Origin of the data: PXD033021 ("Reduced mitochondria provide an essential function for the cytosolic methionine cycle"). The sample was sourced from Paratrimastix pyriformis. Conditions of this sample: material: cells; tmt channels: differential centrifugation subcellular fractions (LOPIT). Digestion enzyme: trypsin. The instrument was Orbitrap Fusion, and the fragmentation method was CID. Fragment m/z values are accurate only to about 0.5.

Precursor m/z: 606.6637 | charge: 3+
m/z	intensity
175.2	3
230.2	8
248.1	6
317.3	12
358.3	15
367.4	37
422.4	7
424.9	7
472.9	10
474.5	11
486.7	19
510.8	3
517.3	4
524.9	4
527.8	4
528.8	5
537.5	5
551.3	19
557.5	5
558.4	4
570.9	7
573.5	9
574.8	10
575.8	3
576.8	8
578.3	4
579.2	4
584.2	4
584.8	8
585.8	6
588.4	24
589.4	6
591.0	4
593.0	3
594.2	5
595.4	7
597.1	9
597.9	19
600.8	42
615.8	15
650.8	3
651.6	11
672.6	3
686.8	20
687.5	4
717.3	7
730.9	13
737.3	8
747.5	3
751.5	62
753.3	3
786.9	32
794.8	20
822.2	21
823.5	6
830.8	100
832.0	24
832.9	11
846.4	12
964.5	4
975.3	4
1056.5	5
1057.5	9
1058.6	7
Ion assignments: 175.2 [y1], 317.3 [y3], 358.3 [b1], 422.4 [b3(2+)], 486.7 [b4(2+)], 517.3 [y5], 551.3 [b5(2+)], 588.4 [y6], 589.4 [y6 13C], 600.8 [p-H2O(3+)], 615.8 [b6(2+)], 651.6 [b7(2+)], 686.8 [b8(2+)], 730.9 [y11(2+)], 751.5 [b9(2+)], 786.9 [b10(2+)], 846.4 [y8]
Peptide call: [+229.1629]-QK[+229.1629]QEEEAAEAAR
Confidence: high
Mods: a TMT 6/10/11-plex tag on the N-terminus and a TMT 6/10/11-plex tag on K2; Formula: C70[13C]8H130N20[15N]2O27; Matched intensity: 41%; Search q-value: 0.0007; Protein's organism: Paratrimastix pyriformis; Order not shown by the fragments: K2-Q3